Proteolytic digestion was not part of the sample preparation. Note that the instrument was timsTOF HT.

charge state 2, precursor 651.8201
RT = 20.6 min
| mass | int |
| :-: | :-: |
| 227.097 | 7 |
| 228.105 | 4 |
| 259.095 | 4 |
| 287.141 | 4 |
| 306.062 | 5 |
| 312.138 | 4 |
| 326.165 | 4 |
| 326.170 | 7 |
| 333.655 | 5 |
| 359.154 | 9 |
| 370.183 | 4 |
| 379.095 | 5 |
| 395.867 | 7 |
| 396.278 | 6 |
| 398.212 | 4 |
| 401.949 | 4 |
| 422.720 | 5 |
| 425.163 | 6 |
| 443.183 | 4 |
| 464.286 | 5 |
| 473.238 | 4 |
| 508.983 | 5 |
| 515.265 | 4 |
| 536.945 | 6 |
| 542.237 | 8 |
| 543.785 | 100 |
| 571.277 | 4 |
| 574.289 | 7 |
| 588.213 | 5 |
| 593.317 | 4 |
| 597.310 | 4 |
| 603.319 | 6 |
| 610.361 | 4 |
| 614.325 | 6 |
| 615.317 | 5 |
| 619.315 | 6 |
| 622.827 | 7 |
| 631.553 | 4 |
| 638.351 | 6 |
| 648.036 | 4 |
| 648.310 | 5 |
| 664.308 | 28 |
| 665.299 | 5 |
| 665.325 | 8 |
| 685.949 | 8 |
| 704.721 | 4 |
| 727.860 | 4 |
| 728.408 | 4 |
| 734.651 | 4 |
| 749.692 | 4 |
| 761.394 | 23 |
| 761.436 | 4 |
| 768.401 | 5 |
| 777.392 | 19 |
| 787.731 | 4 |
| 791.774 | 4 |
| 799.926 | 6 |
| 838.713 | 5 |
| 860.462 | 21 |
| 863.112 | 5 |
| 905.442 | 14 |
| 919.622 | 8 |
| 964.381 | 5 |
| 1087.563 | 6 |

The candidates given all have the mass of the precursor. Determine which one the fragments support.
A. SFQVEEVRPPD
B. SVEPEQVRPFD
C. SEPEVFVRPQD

Option C: SEPEVFVRPQD. Matched b and y ions stand at 0 for A, 2 for B and 8 for C.

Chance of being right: 99%
Fragment ions: 543.79 -> y(9)++; 761.39 -> y(6); 860.46 -> y(7); 359.15 -> y(3); 542.24 -> b(5); 326.17 -> internal-PEV; 614.33 -> y(5); 425.16 -> b(4)-H2O; 473.24 -> internal-PEVF; 515.27 -> y(4); 443.18 -> b(4); 597.31 -> y(5)-NH3; 728.41 -> internal-PEVFVR